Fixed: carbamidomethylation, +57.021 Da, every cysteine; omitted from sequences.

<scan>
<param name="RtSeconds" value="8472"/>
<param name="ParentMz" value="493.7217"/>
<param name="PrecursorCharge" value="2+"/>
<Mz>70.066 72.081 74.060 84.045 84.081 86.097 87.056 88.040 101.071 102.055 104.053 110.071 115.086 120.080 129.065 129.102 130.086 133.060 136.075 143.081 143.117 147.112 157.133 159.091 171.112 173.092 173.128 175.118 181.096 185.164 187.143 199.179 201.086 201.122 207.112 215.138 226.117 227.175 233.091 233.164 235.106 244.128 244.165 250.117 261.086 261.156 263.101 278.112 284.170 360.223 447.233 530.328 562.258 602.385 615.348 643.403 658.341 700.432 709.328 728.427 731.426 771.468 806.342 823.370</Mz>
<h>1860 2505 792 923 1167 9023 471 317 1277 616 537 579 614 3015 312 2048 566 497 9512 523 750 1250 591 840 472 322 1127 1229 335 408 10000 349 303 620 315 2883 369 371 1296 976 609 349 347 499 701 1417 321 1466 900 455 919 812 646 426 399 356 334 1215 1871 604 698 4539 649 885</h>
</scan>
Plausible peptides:
1. YNFDWNK (0.99)
Monoisotopic mass: 985.4294 Da
Precursor error: -0.5 ppm
Matched intensity: 34%
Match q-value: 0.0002
Precursor neutral mass: 985.429 Da
Residues the ladder does not order: none
Ion assignments: [(147.112, "y1 +K"), (261.156, "y2 +N"), (447.233, "y3 +W"), (562.258, "y4 +D"), (709.328, "y5 +F"), (823.370, "y6 +N"), (278.112, "b2 +YN"), (129.102, "y1-18"), (130.086, "y1-17"), (244.128, "y2-17"), (806.342, "y6-17"), (261.086, "b2-17"), (250.117, "a2"), (84.081, "Imm-K-17"), (87.056, "Imm-N"), (88.040, "Imm-D"), (120.080, "Imm-F"), (136.075, "Imm-Y"), (159.091, "Imm-W")]

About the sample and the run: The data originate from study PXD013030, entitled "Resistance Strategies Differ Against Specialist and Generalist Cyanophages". Experimental condition: organism: Synechococcus; treatment: cyanophage infection. Digestion was done with trypsin. Data were collected with HCD fragmentation on Q Exactive.